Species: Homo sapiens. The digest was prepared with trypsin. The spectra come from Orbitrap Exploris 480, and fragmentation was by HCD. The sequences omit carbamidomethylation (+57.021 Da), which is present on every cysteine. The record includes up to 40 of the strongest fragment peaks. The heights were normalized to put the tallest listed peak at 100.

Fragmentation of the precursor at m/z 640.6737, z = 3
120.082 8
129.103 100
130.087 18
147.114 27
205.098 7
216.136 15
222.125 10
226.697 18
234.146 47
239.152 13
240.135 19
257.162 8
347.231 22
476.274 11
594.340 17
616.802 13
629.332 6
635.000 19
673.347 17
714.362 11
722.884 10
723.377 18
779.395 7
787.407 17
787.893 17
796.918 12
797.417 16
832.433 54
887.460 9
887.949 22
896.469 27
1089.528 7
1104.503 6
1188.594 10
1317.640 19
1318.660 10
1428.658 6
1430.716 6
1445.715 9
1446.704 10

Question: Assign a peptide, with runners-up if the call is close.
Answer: KQAFEELRDDLVELSK
Estimated probability: 0.99
Competing matches: -

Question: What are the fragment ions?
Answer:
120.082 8 imm F
129.103 100 y1-H2O
130.087 18 y1-NH3
147.114 27 y1
205.098 7 ?
216.136 15 y2-H2O
222.125 10 ?
226.697 18 ?
234.146 47 y2
239.152 13 b2-H2O
240.135 19 b2-NH3
257.162 8 b2
347.231 22 y3
476.274 11 y4
594.340 17 y10(2+)
616.802 13 b10(2+)
629.332 6 ?
635.000 19 precursor-NH3(3+)
673.347 17 b11(2+)
714.362 11 b12-NH3(2+)
722.884 10 b12(2+)
723.377 18 y12(2+)
779.395 7 ?
787.407 17 b13(2+)
787.893 17 ?
796.918 12 y13(2+)
797.417 16 y13(2+)+i
832.433 54 y14(2+)
887.460 9 b15(2+)
887.949 22 y15-NH3(2+)
896.469 27 y15(2+)
1089.528 7 ?
1104.503 6 ?
1188.594 10 ?
1317.640 19 ?
1318.660 10 ?
1428.658 6 ?
1430.716 6 ?
1445.715 9 ?
1446.704 10 ?

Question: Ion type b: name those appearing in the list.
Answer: b2, b10, b11, b12, b13 and b15.

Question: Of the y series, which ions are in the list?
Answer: y1, y2, y3, y4, y10, y12, y13, y14 and y15.

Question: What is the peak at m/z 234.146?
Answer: The peak at m/z 234.146 belongs to y2, i.e. the last 2 residues (SK), charge 1+.

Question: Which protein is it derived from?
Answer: Pumilio homolog 3 (PUM3, Q15397), residues 196 to 211.